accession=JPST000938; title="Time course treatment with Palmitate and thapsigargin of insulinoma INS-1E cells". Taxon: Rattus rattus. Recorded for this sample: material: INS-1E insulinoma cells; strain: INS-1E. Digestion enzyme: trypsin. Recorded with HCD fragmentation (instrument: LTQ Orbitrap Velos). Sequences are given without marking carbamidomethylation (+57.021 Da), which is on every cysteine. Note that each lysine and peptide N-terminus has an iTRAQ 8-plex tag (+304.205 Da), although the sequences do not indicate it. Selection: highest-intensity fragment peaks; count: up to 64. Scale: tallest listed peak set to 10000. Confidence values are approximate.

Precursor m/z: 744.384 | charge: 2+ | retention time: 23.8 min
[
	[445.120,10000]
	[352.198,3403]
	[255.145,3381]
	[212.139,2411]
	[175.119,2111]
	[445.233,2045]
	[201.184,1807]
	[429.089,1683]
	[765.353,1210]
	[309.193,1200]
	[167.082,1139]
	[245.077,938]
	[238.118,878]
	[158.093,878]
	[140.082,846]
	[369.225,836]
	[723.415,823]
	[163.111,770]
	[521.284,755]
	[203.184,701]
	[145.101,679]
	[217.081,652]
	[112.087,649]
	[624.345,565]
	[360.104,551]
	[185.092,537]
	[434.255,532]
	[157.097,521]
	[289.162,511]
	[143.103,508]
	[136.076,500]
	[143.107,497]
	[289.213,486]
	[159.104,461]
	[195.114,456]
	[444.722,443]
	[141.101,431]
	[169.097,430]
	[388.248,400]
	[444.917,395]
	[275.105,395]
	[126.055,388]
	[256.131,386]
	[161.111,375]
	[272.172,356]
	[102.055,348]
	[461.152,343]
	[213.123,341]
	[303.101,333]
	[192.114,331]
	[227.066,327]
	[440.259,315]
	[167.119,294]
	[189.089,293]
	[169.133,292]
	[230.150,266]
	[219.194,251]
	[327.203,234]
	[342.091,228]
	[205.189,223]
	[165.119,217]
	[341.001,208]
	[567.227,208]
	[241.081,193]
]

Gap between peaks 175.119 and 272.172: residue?
The match is proline (P): gap 97.053, residue mass 97.053.

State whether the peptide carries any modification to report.
Negative.

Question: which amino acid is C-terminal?
R, that is, arginine.

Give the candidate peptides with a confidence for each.
TDEDVPSAPPR - firm

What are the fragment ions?
immonium E at 102.055; immonium R-NH3 at 112.087; y1-NH3 at 158.093; y1 at 175.119; internal-PSA-H2O at 238.118; y2-NH3 at 255.145; internal-PSA at 256.131; y2 at 272.172; internal-DED-H2O at 342.091; y3-NH3 at 352.198; internal-DED at 360.104; y3 at 369.225; y4 at 440.259; b2 at 521.284; y6 at 624.345; y7 at 723.415; b4 at 765.353

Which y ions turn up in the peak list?
y1, y2, y3, y4, y6 and y7.

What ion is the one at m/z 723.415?
The signal at m/z 723.415 is annotated y7: the last 7 residues (VPSAPPR), charge 1+.

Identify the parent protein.
Receptor-type tyrosine-protein phosphatase S (Ptprs, Q64605, Rattus norvegicus), residues 702 to 712 (shared; other genes: 1).